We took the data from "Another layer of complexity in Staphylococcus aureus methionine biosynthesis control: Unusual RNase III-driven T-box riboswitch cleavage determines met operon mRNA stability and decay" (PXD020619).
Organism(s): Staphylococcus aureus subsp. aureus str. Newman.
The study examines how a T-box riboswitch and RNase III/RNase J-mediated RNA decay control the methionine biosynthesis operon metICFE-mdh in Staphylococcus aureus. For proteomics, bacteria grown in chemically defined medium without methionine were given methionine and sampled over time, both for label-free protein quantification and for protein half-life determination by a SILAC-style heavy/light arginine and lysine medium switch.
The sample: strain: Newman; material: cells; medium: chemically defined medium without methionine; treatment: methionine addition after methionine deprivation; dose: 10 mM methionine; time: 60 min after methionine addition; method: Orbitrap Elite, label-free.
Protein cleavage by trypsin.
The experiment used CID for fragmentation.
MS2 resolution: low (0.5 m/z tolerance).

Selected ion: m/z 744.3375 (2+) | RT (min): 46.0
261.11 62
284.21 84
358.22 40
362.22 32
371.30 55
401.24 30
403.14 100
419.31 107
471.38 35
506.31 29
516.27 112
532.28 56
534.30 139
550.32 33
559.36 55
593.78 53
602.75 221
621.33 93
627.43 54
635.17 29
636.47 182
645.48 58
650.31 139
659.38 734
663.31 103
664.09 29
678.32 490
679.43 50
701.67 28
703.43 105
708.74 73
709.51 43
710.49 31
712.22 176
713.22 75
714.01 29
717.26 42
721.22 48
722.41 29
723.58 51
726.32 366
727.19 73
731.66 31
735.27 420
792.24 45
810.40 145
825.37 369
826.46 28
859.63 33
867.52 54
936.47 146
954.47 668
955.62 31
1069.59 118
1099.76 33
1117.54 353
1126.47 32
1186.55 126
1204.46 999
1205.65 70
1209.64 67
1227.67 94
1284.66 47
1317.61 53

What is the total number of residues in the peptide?
It contains 15 residues.

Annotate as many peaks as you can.
261.11 y3 +GGK | 362.22 y4 +T | 419.31 y5 +G | 621.33 y7 +SD | 678.32 y8 +G | 825.37 y9 +M[Oxidation] | 954.47 y10 +E | 1117.54 y11 +Y | 559.36 y11^2+ | 1204.46 y12 +S | 602.75 y12^2+ | 1317.61 y13 +I | 659.38 y13^2+ | 284.21 b3 +GII | 371.30 b4 +S | 663.31 b6 +YE | 810.40 b7 +M[Oxidation] | 867.52 b8 +G | 1069.59 b10 +SD | 1126.47 b11 +G | 1227.67 b12 +T | 1284.66 b13 +G | 401.24 y5-H2O | 1186.55 y12-H2O | 650.31 y13-H2O^2+ | 645.48 b6-H2O | 936.47 b9-H2O | 1209.64 b12-H2O | 506.31 a5 | 516.27 b5-H2O or y6-H2O | 534.30 y6 or b5 | 735.27 prec-H2O^2+ | 679.43 y8 13C | 826.46 y9 13C | 955.62 y10 13C | 1205.65 y12 13C

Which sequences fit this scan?
GIISYEM[Oxidation]GSDGTGGK
P(correct): 99%
Other possibilities: nothing close

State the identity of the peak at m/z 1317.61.
m/z 1317.61 is identified as y13, representing the last 13 residues (ISYEMGSDGTGGK), charge 1+.